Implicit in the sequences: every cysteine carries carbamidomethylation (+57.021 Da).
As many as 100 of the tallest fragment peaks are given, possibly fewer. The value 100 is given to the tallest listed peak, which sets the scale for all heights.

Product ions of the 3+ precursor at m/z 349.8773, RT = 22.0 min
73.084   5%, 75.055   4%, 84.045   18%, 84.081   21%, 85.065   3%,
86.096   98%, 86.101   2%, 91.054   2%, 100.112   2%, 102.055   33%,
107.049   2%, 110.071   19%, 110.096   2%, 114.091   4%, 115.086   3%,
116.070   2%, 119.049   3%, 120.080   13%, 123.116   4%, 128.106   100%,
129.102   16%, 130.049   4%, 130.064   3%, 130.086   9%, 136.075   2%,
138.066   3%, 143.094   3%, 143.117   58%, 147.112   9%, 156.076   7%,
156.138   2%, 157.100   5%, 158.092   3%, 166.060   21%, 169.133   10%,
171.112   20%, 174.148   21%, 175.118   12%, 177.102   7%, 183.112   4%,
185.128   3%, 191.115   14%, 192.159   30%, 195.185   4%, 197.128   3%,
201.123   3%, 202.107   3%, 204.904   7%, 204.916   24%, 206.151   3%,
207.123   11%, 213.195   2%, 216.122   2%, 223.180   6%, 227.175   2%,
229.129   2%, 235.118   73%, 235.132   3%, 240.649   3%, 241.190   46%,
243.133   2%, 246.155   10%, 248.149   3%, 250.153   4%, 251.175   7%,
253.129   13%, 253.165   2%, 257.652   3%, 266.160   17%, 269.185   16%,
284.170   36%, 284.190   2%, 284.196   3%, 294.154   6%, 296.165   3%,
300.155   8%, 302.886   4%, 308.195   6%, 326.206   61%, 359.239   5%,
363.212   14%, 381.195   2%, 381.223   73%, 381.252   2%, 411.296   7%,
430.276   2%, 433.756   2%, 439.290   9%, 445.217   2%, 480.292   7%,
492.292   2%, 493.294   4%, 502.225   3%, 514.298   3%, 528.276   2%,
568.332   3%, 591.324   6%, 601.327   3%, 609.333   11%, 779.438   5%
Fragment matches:
m/z 84.045: imm E-H2O
m/z 84.081: imm K-NH3
m/z 86.096: imm L/I
m/z 102.055: imm E
m/z 110.071: imm H
m/z 128.106: a_1
m/z 129.102: y_1-H2O
m/z 130.086: y_1-NH3
m/z 143.117: int. IG-CO
m/z 147.112: y_1
m/z 169.133: int. VP-CO
m/z 171.112: int. IG
m/z 191.115: y_3++
m/z 197.128: int. VP
m/z 207.123: int. PH-CO
m/z 235.118: int. PH
m/z 240.649: y_4++
m/z 241.190: a_2
m/z 243.133: int. IE
m/z 251.175: b_2-H2O
m/z 266.160: y_2-H2O
m/z 269.185: b_2
m/z 284.170: y_2
m/z 284.196: int. IGI
m/z 296.165: y_5-H2O++
m/z 300.155: int. GIE
m/z 308.195: b_3-H2O
m/z 326.206: b_3
m/z 363.212: y_3-H2O
m/z 381.223: y_3
m/z 411.296: a_4
m/z 439.290: b_4
m/z 480.292: y_4
m/z 568.332: b_5
m/z 591.324: y_5-H2O
m/z 609.333: y_5
m/z 779.438: y_7
Potential peptides:
1. [Acetyl]-LIGIEVPHK | 85%
2. none of these | 15%
Modified residues: acetylation on the N-terminus
Molecular formula: C49H82N12O13
Theoretical neutral mass: 1046.6124 Da
Precursor error: -2.2 ppm
Matched intensity: 73%
Bonds covered: 7 of 8
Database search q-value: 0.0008
Organism: Mus musculus
Neutral mass: 1046.610 Da
Residues whose order the peaks leave open: L1-I2

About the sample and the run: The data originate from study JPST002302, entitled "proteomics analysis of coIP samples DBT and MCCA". In terms of species, the sample is from Mus musculus. Sample details: treatment: anti-DBT antibody pull-down. Digested with trypsin. Note that the data were acquired on Q Exactive with HCD fragmentation.